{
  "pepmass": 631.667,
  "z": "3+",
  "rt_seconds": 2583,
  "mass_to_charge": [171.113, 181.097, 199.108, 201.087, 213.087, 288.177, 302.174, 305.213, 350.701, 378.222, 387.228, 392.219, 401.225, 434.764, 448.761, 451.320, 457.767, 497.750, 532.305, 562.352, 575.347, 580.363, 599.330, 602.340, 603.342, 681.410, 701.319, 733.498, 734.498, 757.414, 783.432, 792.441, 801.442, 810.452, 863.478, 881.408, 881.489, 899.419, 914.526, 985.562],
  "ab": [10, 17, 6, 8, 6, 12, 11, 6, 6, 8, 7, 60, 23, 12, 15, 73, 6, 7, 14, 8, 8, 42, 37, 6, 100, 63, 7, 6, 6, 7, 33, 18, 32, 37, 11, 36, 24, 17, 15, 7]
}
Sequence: (tmtpro)-SAS(ph)APTLAETEK(tmtpro)
Estimated confidence: moderate, 65%
Lower-ranked matches: (tmtpro)-S(ph)ASAPTLAETEK(tmtpro) (very low, 35%)
Positional isomers that this scan does not fully resolve.
Protein match: Isoform 2 of Liprin-beta-1 (PPFIBP1, Q86W92-2)
Protein positions: 532-543
Taxon: Homo sapiens
Observed mass: 1891.979 Da
Marked peaks for the first candidate: b4-98 = 603.342; y1 = 451.320; y3 = 681.410; y2 = 580.363; y4 = 810.452; b6-18 = 881.408; b6-98 = 801.442; y5 = 881.489; y4-18 = 792.441; b6 = 899.419; int PT-18 = 181.097; b7-98 = 914.526; b3-98 = 532.305; y5-18 = 863.478; int PT-28 = 171.113; int AE = 201.087; y2-18 = 562.352; b4 = 701.319; b8-98 = 985.562; cleaved tag = 305.213; int PT = 199.108

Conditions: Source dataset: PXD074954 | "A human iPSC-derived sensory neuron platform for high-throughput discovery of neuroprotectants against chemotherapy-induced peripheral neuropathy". The biological source of the sample is Homo sapiens. Enzyme used for proteolysis: trypsin. The peptide ions were fragmented by HCD; the mass spectrometer was Orbitrap Ascend.